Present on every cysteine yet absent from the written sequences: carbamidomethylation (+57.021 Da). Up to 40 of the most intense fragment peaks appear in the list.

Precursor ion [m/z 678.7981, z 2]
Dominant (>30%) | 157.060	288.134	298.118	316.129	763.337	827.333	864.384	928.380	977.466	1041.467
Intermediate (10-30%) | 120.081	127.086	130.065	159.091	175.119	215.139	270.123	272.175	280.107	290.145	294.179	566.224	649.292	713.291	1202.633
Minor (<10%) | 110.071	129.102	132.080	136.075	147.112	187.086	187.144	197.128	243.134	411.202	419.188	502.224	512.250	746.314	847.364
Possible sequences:
- EWLTNFM(+15.99)EDR (prob. 99%)
Modifications: oxidation on M7
Formula: C59H85N15O20S
Theoretical neutral mass: 1355.5816 Da
Matched intensity: 77%
Bonds covered: 8 of 9
Precursor neutral mass: 1355.582 Da
Fragment assignments:
ion	m/z
y7-CH4SO	864.38
y7	928.38
y8-CH4SO	977.47
a2	288.13
b2-H2O	298.12
y8	1041.47
y6	827.33
y6-CH4SO	763.34
b2	316.13
y1	175.12
y5-CH4SO	649.29
y5	713.29
imm(W)	159.09
int(LT)	215.14
y4	566.22
imm(F)	120.08
y2	290.15
y3	419.19
b4-H2O	512.25
int(LT-H2O)	197.13
b3-H2O	411.20
y4-CH4SO	502.22
int(LT-CO)	187.14

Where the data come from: The sample: material: cells. enzyme=trypsin. Recorded on Orbitrap Fusion Lumos.